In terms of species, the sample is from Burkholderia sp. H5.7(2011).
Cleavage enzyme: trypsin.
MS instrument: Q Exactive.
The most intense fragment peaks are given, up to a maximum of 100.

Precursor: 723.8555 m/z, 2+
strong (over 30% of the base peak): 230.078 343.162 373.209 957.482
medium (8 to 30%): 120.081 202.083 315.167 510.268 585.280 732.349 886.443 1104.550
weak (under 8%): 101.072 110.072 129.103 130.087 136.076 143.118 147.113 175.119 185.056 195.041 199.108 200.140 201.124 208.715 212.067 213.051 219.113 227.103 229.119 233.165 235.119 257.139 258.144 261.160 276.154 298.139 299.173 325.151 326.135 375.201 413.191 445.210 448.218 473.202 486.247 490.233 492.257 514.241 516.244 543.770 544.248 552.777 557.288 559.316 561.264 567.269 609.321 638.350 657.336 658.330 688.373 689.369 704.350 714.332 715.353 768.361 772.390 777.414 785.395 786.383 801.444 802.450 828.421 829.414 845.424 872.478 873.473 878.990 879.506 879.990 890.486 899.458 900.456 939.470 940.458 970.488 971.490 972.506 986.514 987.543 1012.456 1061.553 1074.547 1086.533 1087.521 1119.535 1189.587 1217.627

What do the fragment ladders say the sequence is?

The neutral mass calculated from the precursor m/z 723.8555 and charge 2+ is 1445.696 Da.

y ladder as read from the C-terminus, with water plus a proton (19.018) as the base:
y1 147.113: +128.095 = K
y2 276.154: +129.041 = E
y3 373.209: +97.055 = P
y4 510.268: +137.059 = H
y5 657.336: +147.068 = F
y6 785.395: +128.059 = Q
y7 886.443: +101.048 = T
y8 957.482: +71.039 = A
y9 1104.550: +147.068 = F
y10 1217.627: +113.077 = L/I
Going from the last y ion to the whole peptide (MH+): 229.08 = a gap that may be D + N (this step gives no order)

b-ion ladder, read starting at the N-terminus, from a single proton (1.007):
b2 230.078: +229.071 = a gap that may be D + N (this step gives no order)
b3 343.162: +113.084 = L/I
b4 490.233: +147.071 = F
b5 561.264: +71.031 = A

Sequence with mass gaps: <229.071>LFATQFHPEK. Any L could be I.

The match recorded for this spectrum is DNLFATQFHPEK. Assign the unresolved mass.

Gap 229.071 -> DN (229.070)
Whole peptide: calculated 1445.694 Da, measured 1445.696.

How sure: almost certain, 99%
Labelled peaks: [(101.072, "Imm-Q"), (110.072, "Imm-H"), (120.081, "Imm-F"), (129.103, "y1-H2O"), (130.087, "y1-NH3"), (147.113, "y1"), (199.108, "int PE-CO"), (202.083, "a2"), (212.067, "b2-H2O"), (213.051, "b2-NH3"), (219.113, "int FA"), (227.103, "int PE"), (230.078, "b2"), (233.165, "int LF-CO"), (235.119, "int HP"), (258.144, "y2-H2O"), (261.160, "int LF"), (276.154, "y2"), (315.167, "a3"), (325.151, "b3-H2O"), (326.135, "b3-NH3"), (343.162, "b3"), (373.209, "y3"), (375.201, "int NLF"), (413.191, "int QFH"), (448.218, "int FATQ"), (473.202, "b4-NH3"), (490.233, "b4"), (492.257, "y4-H2O"), (510.268, "y4"), (514.241, "int TQFH"), (543.770, "y9-H2O++"), (552.777, "y9++"), (561.264, "b5"), (609.321, "y10++"), (657.336, "y5"), (768.361, "y6-NH3"), (785.395, "y6"), (886.443, "y7"), (939.470, "y8-H2O"), (940.458, "y8-NH3"), (957.482, "y8"), (1086.533, "y9-H2O"), (1087.521, "y9-NH3"), (1104.550, "y9"), (1217.627, "y10")]